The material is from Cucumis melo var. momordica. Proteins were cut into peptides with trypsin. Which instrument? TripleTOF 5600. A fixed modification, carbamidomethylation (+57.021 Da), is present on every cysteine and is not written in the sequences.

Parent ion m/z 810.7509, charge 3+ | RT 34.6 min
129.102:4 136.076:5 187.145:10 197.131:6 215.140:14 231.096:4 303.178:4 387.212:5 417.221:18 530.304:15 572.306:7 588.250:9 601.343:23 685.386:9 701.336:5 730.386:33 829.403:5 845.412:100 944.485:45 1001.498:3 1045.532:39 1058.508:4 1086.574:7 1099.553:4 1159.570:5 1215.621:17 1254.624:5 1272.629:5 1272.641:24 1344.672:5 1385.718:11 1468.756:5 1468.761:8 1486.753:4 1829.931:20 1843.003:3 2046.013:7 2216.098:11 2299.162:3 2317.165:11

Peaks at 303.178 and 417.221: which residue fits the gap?
Gap 114.043: asparagine (N), residue mass 114.043.

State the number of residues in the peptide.
A total of 22 residues.

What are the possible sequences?
- ITEEDIKSGLEGLTVDEALNQR (near certain)

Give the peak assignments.
m/z 303.178: y(2)
m/z 417.221: y(3)
m/z 530.304: y(4)
m/z 601.343: y(5)
m/z 730.386: y(6)
m/z 845.412: y(7)
m/z 944.485: y(8)
m/z 1045.532: y(9)
m/z 1344.672: y(12)
m/z 1843.003: y(17)
m/z 2216.098: y(20)
m/z 2317.165: y(21)
m/z 215.140: b(2)
m/z 588.250: b(5)
m/z 701.336: b(6)
m/z 1086.574: b(10)
m/z 1215.621: b(11)
m/z 1272.629: b(12)
m/z 1385.718: b(13)
m/z 1486.753: b(14)
m/z 1829.931: b(17)
m/z 1099.553: y(20)-H2O 2+
m/z 2299.162: y(21)-H2O
m/z 197.131: b(2)-H2O
m/z 1254.624: b(12)-H2O
m/z 1468.756: b(14)-H2O
m/z 187.145: a(2)
m/z 231.096: TE internal

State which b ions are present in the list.
b2, b5, b6, b10, b11, b12, b13, b14 and b17.